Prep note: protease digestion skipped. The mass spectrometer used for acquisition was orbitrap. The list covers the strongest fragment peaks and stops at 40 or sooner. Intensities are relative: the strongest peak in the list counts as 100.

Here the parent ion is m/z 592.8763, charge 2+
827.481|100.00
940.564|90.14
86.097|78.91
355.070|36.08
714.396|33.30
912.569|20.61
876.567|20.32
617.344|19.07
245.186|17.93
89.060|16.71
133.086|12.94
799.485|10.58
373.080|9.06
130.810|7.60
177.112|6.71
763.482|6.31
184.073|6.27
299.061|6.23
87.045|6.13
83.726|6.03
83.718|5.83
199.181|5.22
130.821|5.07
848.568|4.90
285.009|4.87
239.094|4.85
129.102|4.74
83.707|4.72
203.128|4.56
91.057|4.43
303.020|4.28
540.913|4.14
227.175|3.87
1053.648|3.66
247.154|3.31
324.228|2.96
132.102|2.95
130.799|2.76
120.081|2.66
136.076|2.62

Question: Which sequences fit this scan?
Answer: M(+15.99)RLSLPLLLL (confidence 99%)

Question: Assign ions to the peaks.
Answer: immonium L/I 86.097, y_1+ 132.102, y_2-H2O+ 227.175, y_2+ 245.186, LPL internal 324.228, b_5+ 617.344, b_6+ 714.396, b_7-CH4SO+ 763.482, a_7+ 799.485, b_7+ 827.481, b_8-CH4SO+ 876.567, a_8+ 912.569, b_8+ 940.564, b_9+ 1053.648